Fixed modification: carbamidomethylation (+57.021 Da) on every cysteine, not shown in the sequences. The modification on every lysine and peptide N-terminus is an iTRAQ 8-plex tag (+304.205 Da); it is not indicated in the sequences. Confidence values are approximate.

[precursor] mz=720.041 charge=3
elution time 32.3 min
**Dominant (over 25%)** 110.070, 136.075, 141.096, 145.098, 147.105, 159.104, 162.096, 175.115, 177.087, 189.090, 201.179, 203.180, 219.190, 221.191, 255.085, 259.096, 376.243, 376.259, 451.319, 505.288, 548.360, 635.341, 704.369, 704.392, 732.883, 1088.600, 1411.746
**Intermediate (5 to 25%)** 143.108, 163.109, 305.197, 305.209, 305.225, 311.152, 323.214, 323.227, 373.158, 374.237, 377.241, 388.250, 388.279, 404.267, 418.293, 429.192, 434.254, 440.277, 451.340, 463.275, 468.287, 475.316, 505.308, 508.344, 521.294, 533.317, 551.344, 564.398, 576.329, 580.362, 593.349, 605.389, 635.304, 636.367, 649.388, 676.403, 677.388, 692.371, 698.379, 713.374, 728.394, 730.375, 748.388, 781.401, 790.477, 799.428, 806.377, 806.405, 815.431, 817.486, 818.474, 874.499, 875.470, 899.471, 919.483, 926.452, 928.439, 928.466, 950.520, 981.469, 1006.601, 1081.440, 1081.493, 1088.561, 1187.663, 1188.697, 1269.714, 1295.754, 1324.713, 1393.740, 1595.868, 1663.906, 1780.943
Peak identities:
  177.087 y2 +TG
  376.243 b1 +A
  505.288 b2 +E
  576.329 b3 +A
  704.392 b4 +Q
  817.486 b5 +I
  874.499 b6 +G
  1088.600 b8 +VD
  1187.663 b9 +V
  1324.713 b10 +H
  1411.746 b11 +S
  1595.868 b13 +AL
  899.471 b15^2+ +N(deam)S
  730.375 y8-17
  1393.740 b11-18
  732.883 b12-18^2+
  110.070 immonium H
Proposed peptide: AEAQIGVDVHSALN(deam)SALTG
Estimated confidence: fairly high
Could also be: AEAQIGVDVHSALNSALTG as its M+1 isotope (very low)
Deamidation and a 13C precursor both add about 1 Da.
Explained intensity: 20%; Bonds covered: 13 of 18; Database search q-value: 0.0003; Precursor neutral mass: 2157.101 Da; Order not shown by the fragments: V7-D8, A12-L13, N14-S15, A16-L17, T18-G19

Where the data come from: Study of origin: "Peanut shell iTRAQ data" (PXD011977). Sample source (organism): Arachis hypogaea. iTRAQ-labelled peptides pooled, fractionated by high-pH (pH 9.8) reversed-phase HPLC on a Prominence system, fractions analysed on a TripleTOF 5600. The sample: run type: fraction series; material: shell; extract: high-pH reversed-phase peptide fraction; itraq channels: mixed treatment conditions. Digestion protease: trypsin. Note that the instrument was TripleTOF 5600.